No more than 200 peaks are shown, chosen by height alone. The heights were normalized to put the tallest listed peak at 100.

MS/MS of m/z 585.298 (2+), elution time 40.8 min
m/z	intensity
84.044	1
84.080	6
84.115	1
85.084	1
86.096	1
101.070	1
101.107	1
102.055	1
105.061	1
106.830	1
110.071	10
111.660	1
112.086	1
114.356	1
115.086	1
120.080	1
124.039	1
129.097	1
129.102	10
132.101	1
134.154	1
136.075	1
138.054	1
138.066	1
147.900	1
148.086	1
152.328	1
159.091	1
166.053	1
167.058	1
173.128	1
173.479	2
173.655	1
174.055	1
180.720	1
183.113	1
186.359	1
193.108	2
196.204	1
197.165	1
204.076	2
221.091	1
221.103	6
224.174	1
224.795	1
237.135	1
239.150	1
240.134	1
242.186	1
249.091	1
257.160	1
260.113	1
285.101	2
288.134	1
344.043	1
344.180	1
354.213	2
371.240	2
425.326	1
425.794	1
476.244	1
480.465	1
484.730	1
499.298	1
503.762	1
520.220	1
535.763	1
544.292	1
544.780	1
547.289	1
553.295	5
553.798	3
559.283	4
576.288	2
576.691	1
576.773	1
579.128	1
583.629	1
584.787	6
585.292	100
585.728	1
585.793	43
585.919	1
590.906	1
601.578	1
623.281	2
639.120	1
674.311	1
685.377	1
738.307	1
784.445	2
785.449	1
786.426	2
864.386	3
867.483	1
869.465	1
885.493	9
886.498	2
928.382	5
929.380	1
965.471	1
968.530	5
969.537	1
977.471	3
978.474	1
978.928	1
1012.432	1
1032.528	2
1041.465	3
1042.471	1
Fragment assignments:
imm. Q-NH3: 84.044
imm. Q: 101.070
imm. H: 110.071
imm. R-NH3: 112.086
imm. W: 159.091
b2-CH4SO: 221.103
y2-NH3: 257.160
b2: 285.101
y3-NH3: 354.213
y3: 371.240
y4: 499.298
precursor-CH4SO++: 553.295
precursor-CH4SO++ isotope: 553.798
precursor-H2O++: 576.288
y6: 784.445
y6 isotope: 785.449
y7-H2O: 867.483
y7: 885.493
y7 isotope: 886.498
y8-CH4SO: 968.530
y8-CH4SO isotope: 969.537
y8: 1032.528
Candidate sequences:
* HM[+15.9949]TWVQPRV (99%)
Chemical formula: C52H80N16O13S
Calculated mass: 1168.5811 Da
Intensity explained: 20%
Bonds covered: 5 of 8
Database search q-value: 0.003
Species: Homo sapiens
Observed mass: 1168.581 Da
Order not shown by the fragments: W4-V5, P7-V9

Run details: Sample: Homo sapiens. Recorded for this sample: run type: fraction series; strain: SK-N-MC expressing HLA-A*02:01; material: cells; health: Ewing sarcoma; treatment: interferon gamma; dose: 100 IU/mL; time: 24 h; extract: HLA class I peptides (bb7.2 immunoprecipitation); fraction: 10. The peptides were analyzed without enzymatic digestion. Mass spectrometer: Orbitrap Fusion. Fragmentation method: HCD.